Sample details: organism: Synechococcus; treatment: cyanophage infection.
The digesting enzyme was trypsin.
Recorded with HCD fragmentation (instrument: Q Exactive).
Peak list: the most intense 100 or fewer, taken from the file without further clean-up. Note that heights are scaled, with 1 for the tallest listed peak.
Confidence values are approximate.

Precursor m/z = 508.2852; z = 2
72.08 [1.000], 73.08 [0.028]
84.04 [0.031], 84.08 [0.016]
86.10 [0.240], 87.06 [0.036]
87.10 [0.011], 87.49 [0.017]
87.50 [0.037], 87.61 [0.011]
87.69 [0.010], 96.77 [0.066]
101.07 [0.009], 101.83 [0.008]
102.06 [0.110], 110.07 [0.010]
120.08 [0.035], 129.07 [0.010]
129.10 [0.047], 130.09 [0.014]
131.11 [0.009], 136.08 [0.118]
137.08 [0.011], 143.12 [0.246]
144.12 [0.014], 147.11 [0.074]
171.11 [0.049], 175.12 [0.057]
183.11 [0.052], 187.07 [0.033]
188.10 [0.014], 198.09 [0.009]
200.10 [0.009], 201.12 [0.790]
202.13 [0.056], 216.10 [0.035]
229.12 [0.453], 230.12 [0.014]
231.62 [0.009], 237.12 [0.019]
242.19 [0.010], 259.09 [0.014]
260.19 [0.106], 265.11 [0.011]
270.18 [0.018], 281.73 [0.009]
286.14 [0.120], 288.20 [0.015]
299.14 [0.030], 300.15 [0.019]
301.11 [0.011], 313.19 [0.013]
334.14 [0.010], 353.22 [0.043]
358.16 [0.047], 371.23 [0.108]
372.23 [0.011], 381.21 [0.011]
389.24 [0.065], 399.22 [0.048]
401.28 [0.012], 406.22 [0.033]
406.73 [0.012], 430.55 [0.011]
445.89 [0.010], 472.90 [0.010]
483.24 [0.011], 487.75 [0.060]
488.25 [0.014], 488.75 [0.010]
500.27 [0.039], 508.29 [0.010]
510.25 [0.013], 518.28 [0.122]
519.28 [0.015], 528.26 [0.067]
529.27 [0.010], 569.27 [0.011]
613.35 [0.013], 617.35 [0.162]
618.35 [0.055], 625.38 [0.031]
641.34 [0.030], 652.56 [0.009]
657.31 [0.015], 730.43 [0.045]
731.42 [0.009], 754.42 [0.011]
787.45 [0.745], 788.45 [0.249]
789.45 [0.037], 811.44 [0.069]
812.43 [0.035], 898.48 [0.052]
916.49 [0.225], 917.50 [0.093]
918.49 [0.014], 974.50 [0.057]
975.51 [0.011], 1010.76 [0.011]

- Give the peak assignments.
  147.11,y1
260.19,y2
389.24,y3
518.28,y4
617.35,y5
730.43,y6
787.45,y7
916.49,y8
229.12,b2
286.14,b3
399.22,b4
129.10,y1-H2O
130.09,y1-NH3
242.19,y2-H2O
371.23,y3-H2O
500.27,y4-H2O
898.48,y8-H2O
381.21,b4-H2O
201.12,a2
143.12,GL-CO internal
171.11,GL internal
187.07,EG internal
259.09,EE internal
270.18,GLV internal
300.15,EGL internal
358.16,VEE internal
72.08,imm. V
84.04,imm. E-H2O
84.08,imm. K-NH3
86.10,imm. L/I
102.06,imm. E
73.08,imm. V M+1
87.10,imm. L/I M+1
144.12,GL-CO internal M+1
202.13,a2 M+1
230.12,b2 M+1
372.23,y3-H2O M+1
519.28,y4 M+1
618.35,y5 M+1
788.45,y7 M+1
917.50,y8 M+1
918.49,y8 M+2

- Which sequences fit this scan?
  {"VEGLVEELK": "almost certain, 99%"}

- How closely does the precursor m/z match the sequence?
  theoretical_mz=508.2871; error=-3.8 ppm.